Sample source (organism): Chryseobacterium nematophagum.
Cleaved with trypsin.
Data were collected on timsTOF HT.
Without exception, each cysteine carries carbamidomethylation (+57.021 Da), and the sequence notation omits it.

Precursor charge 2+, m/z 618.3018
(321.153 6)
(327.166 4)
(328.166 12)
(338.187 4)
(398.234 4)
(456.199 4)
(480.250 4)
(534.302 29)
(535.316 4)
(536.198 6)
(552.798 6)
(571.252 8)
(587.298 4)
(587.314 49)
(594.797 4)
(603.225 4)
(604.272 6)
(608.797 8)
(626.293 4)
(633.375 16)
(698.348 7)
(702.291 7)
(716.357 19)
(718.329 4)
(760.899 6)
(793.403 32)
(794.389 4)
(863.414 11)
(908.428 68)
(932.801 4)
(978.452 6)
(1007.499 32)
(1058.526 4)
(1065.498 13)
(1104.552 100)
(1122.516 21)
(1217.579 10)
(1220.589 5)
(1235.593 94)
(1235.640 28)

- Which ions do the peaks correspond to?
  y5 = 587.314, y6 = 716.357, y7 = 863.414, y8 = 978.452, y9 = 1065.498, y10 = 1122.516, y6-18 = 698.348, precursor = 1235.593

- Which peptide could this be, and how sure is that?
  IGSDFEPLSDR
Est. probability: 99%

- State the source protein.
  PDZ domain-containing protein (D1631_01575, A0A3M7TCH8), residues 422 to 432; it is shared, with other genes numbering 1.

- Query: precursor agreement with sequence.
  m/z (calc) = 618.2988; error = +4.9 ppm.